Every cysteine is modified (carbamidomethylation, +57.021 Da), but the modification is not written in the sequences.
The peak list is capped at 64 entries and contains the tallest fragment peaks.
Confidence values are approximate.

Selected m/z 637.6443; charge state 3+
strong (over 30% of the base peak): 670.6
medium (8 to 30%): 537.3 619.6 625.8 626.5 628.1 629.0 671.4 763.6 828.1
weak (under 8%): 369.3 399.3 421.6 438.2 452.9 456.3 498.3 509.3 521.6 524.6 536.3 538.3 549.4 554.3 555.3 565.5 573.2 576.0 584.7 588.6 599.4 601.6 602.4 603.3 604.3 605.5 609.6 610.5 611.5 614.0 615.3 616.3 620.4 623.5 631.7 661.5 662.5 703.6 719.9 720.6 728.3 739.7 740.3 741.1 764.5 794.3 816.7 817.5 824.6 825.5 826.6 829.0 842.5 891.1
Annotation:
498.3,y4
599.4,y5 +T
842.5,y7 +NE
670.6,y12++
763.6,y14++ +SV
828.1,y15++ +E
First choice: QQESVPLSAENETVHSR
Estimated probability: 0.99
Theoretical neutral mass: 1909.9130 Da | Precursor mass error: -1.0 ppm | Explained intensity: 32% | Backbone bonds with an ion: 6 of 16 | Observed mass: 1909.911 Da | Order not fixed by the main ion series: S4-V5, P6-E10, N11-E12, V14-R17

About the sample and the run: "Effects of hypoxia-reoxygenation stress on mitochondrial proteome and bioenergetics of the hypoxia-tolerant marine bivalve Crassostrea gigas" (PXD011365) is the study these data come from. organism=Magallana gigas. Sample details: material: gill mitochondria; extract: phosphoprotein-enriched mitochondrial proteins. Peptides were generated by digestion with trypsin. Expect fragment mass errors of up to 0.5 m/z.